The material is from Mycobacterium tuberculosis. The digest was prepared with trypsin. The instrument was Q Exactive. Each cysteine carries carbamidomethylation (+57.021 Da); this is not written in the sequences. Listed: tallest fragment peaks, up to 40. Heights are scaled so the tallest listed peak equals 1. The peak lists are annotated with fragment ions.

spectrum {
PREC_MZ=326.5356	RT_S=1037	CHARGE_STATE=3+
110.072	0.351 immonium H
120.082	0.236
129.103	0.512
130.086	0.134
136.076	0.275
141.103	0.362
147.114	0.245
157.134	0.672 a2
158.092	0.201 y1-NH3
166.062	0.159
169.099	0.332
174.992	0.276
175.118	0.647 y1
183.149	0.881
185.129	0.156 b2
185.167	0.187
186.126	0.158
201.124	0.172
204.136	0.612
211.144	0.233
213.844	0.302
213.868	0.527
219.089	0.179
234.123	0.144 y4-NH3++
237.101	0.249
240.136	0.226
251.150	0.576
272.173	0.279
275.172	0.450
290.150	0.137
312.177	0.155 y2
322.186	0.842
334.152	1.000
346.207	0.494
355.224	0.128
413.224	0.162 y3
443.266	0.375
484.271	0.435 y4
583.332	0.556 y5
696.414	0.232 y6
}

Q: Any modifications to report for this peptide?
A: No, none to report.

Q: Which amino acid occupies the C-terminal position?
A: Arginine, symbol R.

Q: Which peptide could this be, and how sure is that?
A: LAPIVATHR
ID confidence: 0.99

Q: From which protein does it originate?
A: Peptide chain release factor 1 (prfA, P9WHG3), residues 44 to 52.

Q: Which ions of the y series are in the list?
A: y1, y2, y3, y4, y5 and y6.

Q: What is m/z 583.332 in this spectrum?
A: The identity of the m/z 583.332 peak is y5: the last 5 residues (VATHR), charge 1+.